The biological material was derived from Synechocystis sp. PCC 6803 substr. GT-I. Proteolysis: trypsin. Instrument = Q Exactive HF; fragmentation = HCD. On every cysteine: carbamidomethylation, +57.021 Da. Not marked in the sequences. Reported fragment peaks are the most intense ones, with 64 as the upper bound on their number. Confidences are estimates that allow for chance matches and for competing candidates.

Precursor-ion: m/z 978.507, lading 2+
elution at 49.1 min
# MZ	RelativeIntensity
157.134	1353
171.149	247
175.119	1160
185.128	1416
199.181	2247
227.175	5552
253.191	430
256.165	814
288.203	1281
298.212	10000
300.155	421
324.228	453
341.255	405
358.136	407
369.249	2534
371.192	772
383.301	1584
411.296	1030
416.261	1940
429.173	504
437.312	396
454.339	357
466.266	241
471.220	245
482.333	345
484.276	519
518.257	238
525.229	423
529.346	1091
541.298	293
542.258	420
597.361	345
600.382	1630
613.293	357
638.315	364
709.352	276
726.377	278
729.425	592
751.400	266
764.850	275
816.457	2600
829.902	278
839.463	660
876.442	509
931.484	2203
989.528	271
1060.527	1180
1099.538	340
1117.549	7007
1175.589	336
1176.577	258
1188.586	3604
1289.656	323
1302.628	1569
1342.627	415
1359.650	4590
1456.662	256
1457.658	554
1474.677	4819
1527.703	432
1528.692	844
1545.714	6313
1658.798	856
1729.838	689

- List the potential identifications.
  LLAIADGNAGEDSEALQLR 0.99

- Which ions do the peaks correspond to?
  b3 (298.212), y10 (1117.549), y15 (1545.714), b2 (227.175), y14 (1474.677), y13 (1359.650), y11 (1188.586), y7 (816.457), int LAIA (369.249), a2 (199.181), y8 (931.484), y3 (416.261), y5 (600.382), a4 (383.301), y12 (1302.628), int LA (185.128), int LA-CO (157.134), y2 (288.203), y9 (1060.527), y1 (175.119), y4 (529.346), b4 (411.296), y16 (1658.798), y15-NH3 (1528.692), int AIA (256.165), int AIAD (371.192), y17 (1729.838), b9 (839.463), y6 (729.425), y14-NH3 (1457.658), y15-H2O (1527.703), int IAD (300.155), y13-NH3 (1342.627), int ADGN (358.136), a5 (454.339), b5 (482.333), b6 (597.361), y10-H2O (1099.538), y16++ (829.902), y15-NH3++ (764.850), b8-NH3 (751.400), y14-H2O (1456.662)

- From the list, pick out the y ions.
  y1, y2, y3, y4, y5, y6, y7, y8, y9, y10, y11, y12, y13, y14, y15, y16 and y17.